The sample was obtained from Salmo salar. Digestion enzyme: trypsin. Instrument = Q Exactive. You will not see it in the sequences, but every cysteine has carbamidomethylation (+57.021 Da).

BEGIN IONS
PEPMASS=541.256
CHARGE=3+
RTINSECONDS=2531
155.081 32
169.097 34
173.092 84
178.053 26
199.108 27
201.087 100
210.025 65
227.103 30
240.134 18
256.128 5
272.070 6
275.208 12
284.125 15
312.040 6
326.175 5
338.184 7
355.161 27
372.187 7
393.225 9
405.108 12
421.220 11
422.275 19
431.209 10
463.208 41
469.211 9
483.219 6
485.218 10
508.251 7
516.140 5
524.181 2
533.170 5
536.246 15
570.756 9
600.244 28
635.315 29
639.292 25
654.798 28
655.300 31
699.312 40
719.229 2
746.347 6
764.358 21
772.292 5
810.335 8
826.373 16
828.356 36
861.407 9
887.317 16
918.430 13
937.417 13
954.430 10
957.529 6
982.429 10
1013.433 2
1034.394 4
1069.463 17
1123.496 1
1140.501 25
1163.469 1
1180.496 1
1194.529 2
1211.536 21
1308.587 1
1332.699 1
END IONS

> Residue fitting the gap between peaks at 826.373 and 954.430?
That is a gap of 128.057, so it matches glutamine (Q) (residue mass 128.059).

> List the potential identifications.
AELPAADQCEDFKK - 99%

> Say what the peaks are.
201.087 = b2, 173.092 = a2, 655.300 = y11²⁺ isotope, 654.798 = y11²⁺, 355.161 = int. PAAD, 1140.501 = y9, 1211.536 = y10, 422.275 = y3, 240.134 = int. PAA, 1069.463 = y8, 826.373 = y6, 937.417 = y7-NH3, 275.208 = y2, 405.108 = int. CED, 954.430 = y7, 469.211 = y7-NH3²⁺, 570.756 = y9²⁺, 483.219 = int. PAADQ, 533.170 = int. DQCE, 1308.587 = y11

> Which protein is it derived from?
Albumin 1 (alb1, P21848), residues 134 to 147; it is shared, with other genes numbering 1.

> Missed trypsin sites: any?
Missed cleavages: 1; C-terminal to K13.

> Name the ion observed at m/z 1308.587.
m/z 1308.587 is identified as y11, representing the last 11 residues (PAADQCEDFKK), charge 1+.